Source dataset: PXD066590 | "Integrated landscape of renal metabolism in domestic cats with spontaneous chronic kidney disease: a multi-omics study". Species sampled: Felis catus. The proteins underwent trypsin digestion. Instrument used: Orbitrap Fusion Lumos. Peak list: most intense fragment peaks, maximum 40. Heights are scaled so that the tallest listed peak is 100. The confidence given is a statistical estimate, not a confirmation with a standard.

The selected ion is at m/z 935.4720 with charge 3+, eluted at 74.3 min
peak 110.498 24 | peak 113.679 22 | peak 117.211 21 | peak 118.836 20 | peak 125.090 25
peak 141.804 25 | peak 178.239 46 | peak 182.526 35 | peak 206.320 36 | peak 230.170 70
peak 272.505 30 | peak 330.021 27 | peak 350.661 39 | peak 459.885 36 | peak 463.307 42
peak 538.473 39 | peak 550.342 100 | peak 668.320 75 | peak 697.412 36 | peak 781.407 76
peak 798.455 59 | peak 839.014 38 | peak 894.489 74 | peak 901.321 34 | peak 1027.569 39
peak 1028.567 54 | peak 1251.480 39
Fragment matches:
m/z 230.170: whole tag
m/z 463.307: y2
m/z 550.342: y3
m/z 668.320: b4
m/z 697.412: y4
m/z 781.407: b5
m/z 798.455: y5
m/z 894.489: b6
m/z 1027.569: y7
Peptide: (tmt)-HGDEIITSTTSNYETQTFSSK(tmt), fairly high, 90%
Modified residues: a TMT 6/10/11-plex tag on the N-terminus and a TMT 6/10/11-plex tag on K21; Elemental formula: C115[13C]8H192N28[15N]2O44; Theoretical neutral mass: 2803.3918 Da; Matched intensity: 49%; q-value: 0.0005; From protein: MPN domain-containing protein (PRPF8, A0ABI8AJX8); Residues: 2085-2105; Order taken from the database: H1-E4, T7-E14, T15-Q16, S20-K21